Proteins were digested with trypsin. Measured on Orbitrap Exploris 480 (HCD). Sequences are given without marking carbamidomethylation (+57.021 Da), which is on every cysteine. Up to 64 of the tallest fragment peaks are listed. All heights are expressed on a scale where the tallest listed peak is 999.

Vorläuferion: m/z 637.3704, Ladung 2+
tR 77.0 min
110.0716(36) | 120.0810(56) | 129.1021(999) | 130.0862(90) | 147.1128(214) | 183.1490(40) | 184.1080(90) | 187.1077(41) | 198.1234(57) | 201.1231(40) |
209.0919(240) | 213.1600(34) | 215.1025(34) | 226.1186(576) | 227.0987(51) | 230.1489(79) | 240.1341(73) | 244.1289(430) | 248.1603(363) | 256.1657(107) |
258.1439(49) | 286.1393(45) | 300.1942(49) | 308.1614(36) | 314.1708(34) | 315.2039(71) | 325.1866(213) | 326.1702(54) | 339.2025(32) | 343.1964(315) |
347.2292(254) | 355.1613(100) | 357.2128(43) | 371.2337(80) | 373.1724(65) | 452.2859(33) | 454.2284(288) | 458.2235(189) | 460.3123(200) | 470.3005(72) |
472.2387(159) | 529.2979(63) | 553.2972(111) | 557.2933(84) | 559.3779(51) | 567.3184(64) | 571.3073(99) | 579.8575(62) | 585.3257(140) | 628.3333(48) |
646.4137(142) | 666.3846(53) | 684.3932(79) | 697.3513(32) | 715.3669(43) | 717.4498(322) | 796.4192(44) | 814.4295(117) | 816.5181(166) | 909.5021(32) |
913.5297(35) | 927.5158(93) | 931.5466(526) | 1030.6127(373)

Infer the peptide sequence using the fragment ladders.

Precursor: m/z 637.3704; charge: 2+; neutral mass: 1272.726 Da.

Stepping through the y ions from the C-terminus, beginning from water plus a proton (19.018):
y1 147.1128: +128.0950 = K
y2 248.1603: +101.0475 = T
y3 347.2292: +99.0689 = V
y4 460.3123: +113.0831 = L/I
y5 559.3779: +99.0656 = V
y6 646.4137: +87.0358 = S
y7 717.4498: +71.0361 = A
y8 816.5181: +99.0683 = V
y9 931.5466: +115.0285 = D
y10 1030.6127: +99.0661 = V
Last y -> MH+ (whole peptide): 243.12 = a gap consistent with D + K, or R + S

b series (read from the N-terminus; start 1.007, a proton):
b2 244.1289: +243.1216 = a gap consistent with D + K, or R + S
b3 343.1964: +99.0675 = V
b4 458.2235: +115.0271 = D
b5 557.2933: +99.0698 = V
b6 628.3333: +71.0400 = A
b7 715.3669: +87.0336 = S
b8 814.4295: +99.0626 = V
b9 927.5158: +113.0863 = L/I
From: last b ion; to: whole peptide (MH+ - H2O); difference: 328.21 = a gap of unknown composition

These steps get as far as <gap 243.1216>VDVASVLVTK, leaving the gaps open. Mass does not tell L from I, so L stands for either.

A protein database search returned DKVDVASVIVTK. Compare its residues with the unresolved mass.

243.1216 Da is DK, whose residues add up to 243.122.
Whole peptide: calculated 1272.729 Da, measured 1272.726.

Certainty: secure
Peak labels: y1-H2O at 129.1021; y1-NH3 at 130.0862; y1 at 147.1128; int SV at 187.1077; int VT at 201.1231; int VI at 213.1600; int VD at 215.1025; b2-H2O at 226.1186; y2-H2O at 230.1489; int VAS-H2O at 240.1341; b2 at 244.1289; y2 at 248.1603; int VAS at 258.1439; int DVA at 286.1393; int SVI at 300.1942; int VDV at 314.1708; a3 at 315.2039; b3-H2O at 325.1866; b3-NH3 at 326.1702; b3 at 343.1964; y3 at 347.2292; int VASV at 357.2128; int DVAS at 373.1724; b4 at 458.2235; y4 at 460.3123; a5 at 529.2979; b5 at 557.2933; y5 at 559.3779; y11^2 at 579.8575; b6 at 628.3333; y6 at 646.4137; b7-H2O at 697.3513; b7 at 715.3669; y7 at 717.4498; b8-H2O at 796.4192; b8 at 814.4295; y8 at 816.5181; b9-H2O at 909.5021; y9-H2O at 913.5297; b9 at 927.5158; y9 at 931.5466; y10 at 1030.6127